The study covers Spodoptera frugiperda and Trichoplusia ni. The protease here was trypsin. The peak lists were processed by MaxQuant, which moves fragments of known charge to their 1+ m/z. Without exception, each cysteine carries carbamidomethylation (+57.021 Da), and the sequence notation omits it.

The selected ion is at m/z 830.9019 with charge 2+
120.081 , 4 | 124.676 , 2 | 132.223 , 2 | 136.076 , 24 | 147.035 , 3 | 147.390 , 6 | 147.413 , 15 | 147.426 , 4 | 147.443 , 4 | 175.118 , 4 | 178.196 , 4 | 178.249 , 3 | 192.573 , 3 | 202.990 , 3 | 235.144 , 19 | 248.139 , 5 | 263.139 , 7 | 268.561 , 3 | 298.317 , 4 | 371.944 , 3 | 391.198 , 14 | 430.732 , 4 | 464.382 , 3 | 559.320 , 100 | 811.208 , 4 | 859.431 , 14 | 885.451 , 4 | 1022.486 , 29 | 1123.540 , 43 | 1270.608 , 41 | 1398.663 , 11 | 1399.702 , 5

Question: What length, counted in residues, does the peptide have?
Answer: 14 residues long.

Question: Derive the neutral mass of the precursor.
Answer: The calculation (m/z − 1.00728) × 2 returns 1659.789 Da.

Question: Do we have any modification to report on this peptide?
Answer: The answer is no.

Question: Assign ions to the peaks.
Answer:
* 175.12 = y1 +R
* 559.32 = y5
* 859.43 = y8 +NAD
* 1022.49 = y9 +Y
* 1123.54 = y10 +T
* 1270.61 = y11 +F
* 1398.66 = y12 +Q
* 263.14 = b2 +YV
* 391.20 = b3 +Q
* 235.14 = a2
* 120.08 = F immonium
* 136.08 = Y immonium

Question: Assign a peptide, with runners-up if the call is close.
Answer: YVQFTYNADPSTVR
Certainty: very high
Close rivals: -

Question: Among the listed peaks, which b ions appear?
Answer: b2 and b3.

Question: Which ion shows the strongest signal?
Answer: m/z 559.320: y5, the last 5 residues (PSTVR), charge 1+.